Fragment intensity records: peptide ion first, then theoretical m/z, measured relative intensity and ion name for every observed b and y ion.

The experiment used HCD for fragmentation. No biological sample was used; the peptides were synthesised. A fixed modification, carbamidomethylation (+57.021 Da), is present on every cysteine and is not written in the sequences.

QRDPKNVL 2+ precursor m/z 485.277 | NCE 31
132.102 [40] = y1,
231.170 [100] = y2,
313.174 [140] = b5^2+,
370.196 [410] = b6^2+,
400.194 [999] = b3,
419.730 [290] = b7^2+,
497.247 [60] = b4,
570.361 [170] = y5,
625.342 [480] = b5,
739.385 [150] = b6

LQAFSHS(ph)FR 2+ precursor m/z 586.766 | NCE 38
175.119 [280] = y1,
242.150 [999] = b2,
313.187 [350] = b3,
313.626 [50] = y4^2+,
322.187 [460] = y2,
357.142 [70] = y5^2+,
430.676 [40] = y6^2+,
466.195 [40] = y7^2+,
489.186 [50] = y3,
713.277 [60] = y5,
860.345 [40] = y6,
931.382 [80] = y7

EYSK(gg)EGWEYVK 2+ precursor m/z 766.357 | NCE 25
147.113 [340] = y1,
246.181 [230] = y2,
293.113 [140] = b2,
380.145 [30] = b3,
409.245 [350] = y3,
538.287 [230] = y4,
576.788 [210] = y8^2+,
620.304 [999] = y9^2+,
622.283 [80] = b4,
701.836 [230] = y10^2+,
724.366 [200] = y5,
751.326 [110] = b5,
781.388 [839] = y6,
910.430 [929] = y7,
994.427 [110] = b7,
1123.469 [90] = b8,
1152.568 [230] = y8,
1239.600 [470] = y9,
1286.532 [90] = b9,
1385.601 [90] = b10

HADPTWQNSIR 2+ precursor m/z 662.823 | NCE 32
175.119 [70] = y1,
209.103 [480] = b2,
324.130 [320] = b3,
375.235 [20] = y3,
489.278 [20] = y4,
501.262 [30] = y8^2+,
617.337 [50] = y5,
803.416 [50] = y6,
836.369 [10] = b7,
904.464 [40] = y7,
1001.516 [999] = y8,
1116.543 [400] = y9,
1187.580 [210] = y10

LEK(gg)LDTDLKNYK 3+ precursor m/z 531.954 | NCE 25
147.113 [60] = y1,
243.134 [220] = b2,
310.176 [10] = y2,
333.203 [470] = y5^2+,
357.195 [10] = b5^2+,
390.716 [30] = y6^2+,
424.219 [70] = y3,
441.240 [440] = y7^2+,
465.232 [30] = b7^2+,
485.272 [140] = b3,
498.753 [100] = y8^2+,
552.314 [110] = y4,
555.295 [270] = y9^2+,
598.356 [50] = b4,
642.843 [20] = b10^2+,
665.398 [80] = y5,
676.364 [999] = y10^2+,
713.383 [140] = b5,
724.375 [40] = b11^2+,
740.886 [490] = y11^2+,
780.425 [40] = y6,
814.430 [20] = b6,
881.473 [50] = y7,
929.457 [140] = b7,
996.500 [60] = y8,
1042.542 [20] = b8,
1109.584 [30] = y9

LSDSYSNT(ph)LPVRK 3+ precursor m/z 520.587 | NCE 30
147.113 [100] = y1,
201.123 [370] = b2,
250.171 [110] = y4^2+,
303.214 [60] = y2,
306.713 [40] = y5^2+,
316.150 [30] = b3,
402.282 [20] = y3,
454.242 [30] = y7^2+,
497.758 [130] = y8^2+,
499.335 [999] = y4,
579.289 [160] = y9^2+,
612.419 [230] = y5,
622.805 [340] = y10^2+,
680.319 [390] = y11^2+,
723.835 [589] = y12^2+,
907.476 [40] = y7,
994.508 [100] = y8

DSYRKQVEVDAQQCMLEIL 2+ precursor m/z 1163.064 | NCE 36
132.102 [160] = y1,
245.186 [250] = y2,
522.231 [500] = b4,
553.285 [230] = b9^2+,
610.799 [400] = b10^2+,
646.318 [200] = b11^2+,
650.326 [340] = b5,
710.347 [500] = b12^2+,
774.376 [579] = b13^2+,
778.384 [490] = y6,
854.391 [649] = b14^2+,
877.453 [529] = b7,
919.912 [320] = b15^2+,
976.454 [220] = b16^2+,
1006.495 [919] = b8,
1040.975 [240] = b17^2+,
1105.564 [659] = b9,
1220.565 [999] = y10,
1291.628 [170] = b11,
1419.686 [240] = b12

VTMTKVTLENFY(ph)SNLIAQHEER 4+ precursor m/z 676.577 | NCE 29
175.119 [160] = y1,
201.123 [539] = b2,
285.635 [60] = y4^2+,
304.162 [150] = y2,
385.183 [190] = y6^2+,
433.204 [180] = y3,
441.725 [190] = y7^2+,
498.267 [130] = y8^2+,
529.571 [180] = y12^3+,
555.289 [120] = y9^2+,
561.307 [170] = b5,
567.586 [70] = y13^3+,
570.263 [370] = y4,
598.805 [290] = y10^2+,
660.375 [70] = b6,
698.322 [300] = y5,
720.319 [310] = y11^2+,
757.701 [70] = b19^3+,
761.423 [110] = b7,
769.359 [999] = y6,
791.381 [180] = y19^3+,
793.854 [290] = y12^2+,
835.061 [290] = y20^3+,
850.875 [230] = y13^2+,
868.744 [260] = y21^3+,
874.507 [60] = b8,
882.443 [450] = y7,
915.396 [110] = y14^2+,
971.938 [80] = y15^2+,
995.527 [90] = y8,
1003.549 [80] = b9,
1022.462 [270] = y16^2+,
1071.996 [160] = y17^2+,
1136.048 [40] = b19^2+,
1196.602 [90] = y10,
1439.631 [40] = y11

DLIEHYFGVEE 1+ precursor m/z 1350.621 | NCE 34
229.118 [140] = b2,
277.103 [30] = y2,
342.202 [150] = b3,
471.245 [120] = b4,
608.304 [999] = b5,
771.367 [709] = b6,
880.384 [170] = y7,
918.436 [220] = b7,
975.457 [220] = b8,
1009.426 [30] = y8,
1074.526 [130] = b9,
1122.510 [10] = y9,
1203.568 [70] = b10,
1235.594 [10] = y10

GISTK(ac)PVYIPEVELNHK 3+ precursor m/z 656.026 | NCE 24
171.113 [150] = b2,
258.145 [60] = b3,
359.193 [110] = b4,
370.208 [10] = y6^2+,
398.215 [10] = y3,
444.745 [20] = b8^2+,
483.256 [559] = y8^2+,
529.298 [90] = b5,
539.798 [30] = y9^2+,
621.330 [30] = y10^2+,
640.341 [40] = y5,
670.864 [10] = y11^2+,
719.390 [999] = y12^2+,
725.419 [30] = b7,
739.410 [50] = y6,
804.443 [280] = y13^2+,
854.967 [60] = y14^2+,
868.452 [30] = y7,
888.483 [110] = b8,
898.483 [210] = y15^2+,
965.505 [719] = y8,
1001.567 [30] = b9,
1078.589 [60] = y9,
1241.652 [70] = y10,
1437.774 [110] = y12

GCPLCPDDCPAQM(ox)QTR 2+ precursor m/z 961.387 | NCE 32
175.119 [50] = y1,
218.059 [270] = b2,
276.167 [30] = y2,
315.112 [90] = b3,
404.225 [70] = y3,
428.196 [210] = b4,
551.261 [80] = y4,
588.227 [170] = b5,
667.777 [90] = y11^2+,
679.319 [50] = y5,
747.792 [240] = y12^2+,
750.356 [20] = y6,
847.409 [300] = y7,
852.861 [360] = y14^2+,
1007.440 [300] = y8,
1122.467 [110] = y9,
1237.494 [60] = y10,
1334.546 [999] = y11,
1494.577 [200] = y12,
1704.714 [30] = y14